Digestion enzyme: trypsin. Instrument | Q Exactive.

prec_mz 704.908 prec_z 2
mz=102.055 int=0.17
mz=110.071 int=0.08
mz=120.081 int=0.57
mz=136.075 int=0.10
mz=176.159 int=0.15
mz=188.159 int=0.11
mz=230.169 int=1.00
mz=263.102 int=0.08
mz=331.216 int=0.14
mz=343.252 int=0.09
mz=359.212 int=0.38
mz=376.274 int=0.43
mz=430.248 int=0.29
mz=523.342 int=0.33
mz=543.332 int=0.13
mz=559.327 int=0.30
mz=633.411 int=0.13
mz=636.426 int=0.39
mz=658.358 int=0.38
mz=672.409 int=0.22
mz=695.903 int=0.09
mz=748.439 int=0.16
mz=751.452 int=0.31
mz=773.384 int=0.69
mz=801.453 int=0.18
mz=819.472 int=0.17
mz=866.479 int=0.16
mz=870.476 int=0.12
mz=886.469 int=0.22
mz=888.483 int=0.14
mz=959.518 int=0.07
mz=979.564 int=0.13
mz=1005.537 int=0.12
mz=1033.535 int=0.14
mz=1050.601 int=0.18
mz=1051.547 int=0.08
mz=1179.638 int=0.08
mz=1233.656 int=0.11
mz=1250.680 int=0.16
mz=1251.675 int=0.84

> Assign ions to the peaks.
y1 376.274, y2 523.342, y3 636.426, y4 751.452, y5 866.479, y6 979.564, y7 1050.601, b1 359.212, b2 430.248, b3 543.332, b4 658.358, b5 773.384, b6 886.469, b7 1033.535, a1 331.216, a7 1005.537, precursor-H2O^2+ 695.903, imm(E) 102.055, imm(F) 120.081, tag ion 230.169

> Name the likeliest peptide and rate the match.
(+229.16)-EALDDIFK(+229.16)
Certainty: 0.99

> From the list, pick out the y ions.
y1, y2, y3, y4, y5, y6 and y7.